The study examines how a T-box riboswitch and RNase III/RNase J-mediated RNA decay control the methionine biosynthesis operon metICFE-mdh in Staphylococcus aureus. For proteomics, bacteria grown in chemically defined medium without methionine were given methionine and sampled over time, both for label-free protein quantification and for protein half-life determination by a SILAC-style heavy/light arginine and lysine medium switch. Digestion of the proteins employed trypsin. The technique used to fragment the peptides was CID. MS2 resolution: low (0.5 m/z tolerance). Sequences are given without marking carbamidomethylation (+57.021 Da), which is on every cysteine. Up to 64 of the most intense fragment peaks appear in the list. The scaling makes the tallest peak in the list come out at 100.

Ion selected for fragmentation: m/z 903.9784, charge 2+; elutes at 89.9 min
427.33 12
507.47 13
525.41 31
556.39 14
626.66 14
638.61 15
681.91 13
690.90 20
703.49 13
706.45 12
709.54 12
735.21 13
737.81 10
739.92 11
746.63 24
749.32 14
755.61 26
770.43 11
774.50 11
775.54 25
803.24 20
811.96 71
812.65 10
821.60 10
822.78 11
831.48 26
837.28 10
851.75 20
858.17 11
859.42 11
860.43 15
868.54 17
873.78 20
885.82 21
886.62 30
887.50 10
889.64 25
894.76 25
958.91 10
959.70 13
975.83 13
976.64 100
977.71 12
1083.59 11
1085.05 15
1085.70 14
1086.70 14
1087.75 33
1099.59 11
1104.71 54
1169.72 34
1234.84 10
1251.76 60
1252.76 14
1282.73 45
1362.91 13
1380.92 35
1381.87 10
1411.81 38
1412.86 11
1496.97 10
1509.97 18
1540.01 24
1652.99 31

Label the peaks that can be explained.
427.33: b4, 525.41: y4, 556.39: b5, 626.66: y10^2+, 638.61: y5, 690.90: y11^2+, 703.49: b6, 706.45: b12^2+, 755.61: y12^2+, 775.54: y6, 811.96: y13^2+, 831.48: b7, 868.54: y14^2+, 889.64: y7, 976.64: y8, 977.71: y8 13C, 1104.71: y9, 1169.72: b10, 1251.76: y10, 1252.76: y10 13C, 1282.73: b11, 1380.92: y11, 1381.87: y11 13C, 1411.81: b12, 1412.86: b12 13C, 1509.97: y12, 1652.99: b14

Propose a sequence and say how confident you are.
- ALLEEFQSNHIEQLK(+8.01), firm

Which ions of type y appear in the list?
y4, y5, y6, y7, y8, y9, y10, y11, y12, y13 and y14.